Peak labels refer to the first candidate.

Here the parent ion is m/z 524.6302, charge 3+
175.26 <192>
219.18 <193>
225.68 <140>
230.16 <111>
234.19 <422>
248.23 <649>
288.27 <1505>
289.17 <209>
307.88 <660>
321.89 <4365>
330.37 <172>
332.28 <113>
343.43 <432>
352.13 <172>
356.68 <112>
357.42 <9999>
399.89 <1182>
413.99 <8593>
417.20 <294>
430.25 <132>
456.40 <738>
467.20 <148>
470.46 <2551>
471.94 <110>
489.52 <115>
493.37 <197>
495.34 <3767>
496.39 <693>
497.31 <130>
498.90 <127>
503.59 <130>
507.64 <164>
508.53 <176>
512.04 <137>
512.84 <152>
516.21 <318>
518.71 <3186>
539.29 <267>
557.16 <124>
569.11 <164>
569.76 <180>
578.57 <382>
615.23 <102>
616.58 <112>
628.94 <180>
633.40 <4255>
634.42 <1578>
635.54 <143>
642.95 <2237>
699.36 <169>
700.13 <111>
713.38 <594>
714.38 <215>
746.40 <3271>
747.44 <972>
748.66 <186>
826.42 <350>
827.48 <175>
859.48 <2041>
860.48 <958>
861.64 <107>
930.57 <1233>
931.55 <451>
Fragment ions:
ion	m/z
b2++	248.23
y2	288.27
b3++	321.89
b4++	357.42
y10-H2O+++ or y10-NH3+++	399.89
b5++	413.99
y3	417.20
b6++	470.46
b2	495.34
b2 M+1	496.39
prec-H2O+++	518.71
y9++	539.29
b8++	578.57
y5	633.40
y5 M+1	634.42
b9++	642.95
b4	713.38
b4 M+1	714.38
y6	746.40
y6 M+1	747.44
b5	826.42
b5 M+1	827.48
y7	859.48
y7 M+1	860.48
y8	930.57
y8 M+1	931.55
Plausible peptides:
  [TMT6plex]-QHFALLDTEIR 0.99
Calculated monoisotopic mass: 1570.8670 Da; Precursor mass error: +1.1 ppm; Backbone bonds with an ion: 7 of 10; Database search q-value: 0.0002; Protein match: CYRIA/CYRIB Rac1 binding domain-containing protein (PAPYR_10891, A0ABQ8UC67); Protein positions: 100-110; Protein's organism: Paratrimastix pyriformis; Residues whose order the peaks leave open: Q1-H2, D7-T8, I10-R11

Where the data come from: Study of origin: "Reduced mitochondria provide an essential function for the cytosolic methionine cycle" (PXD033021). Species sampled: Paratrimastix pyriformis. Sample conditions: material: cells; tmt channels: differential centrifugation subcellular fractions (LOPIT). The peptides result from digestion with trypsin. For these measurements the instrument was Orbitrap Fusion and fragmentation was done by CID. Expect fragment mass errors of up to 0.5 m/z.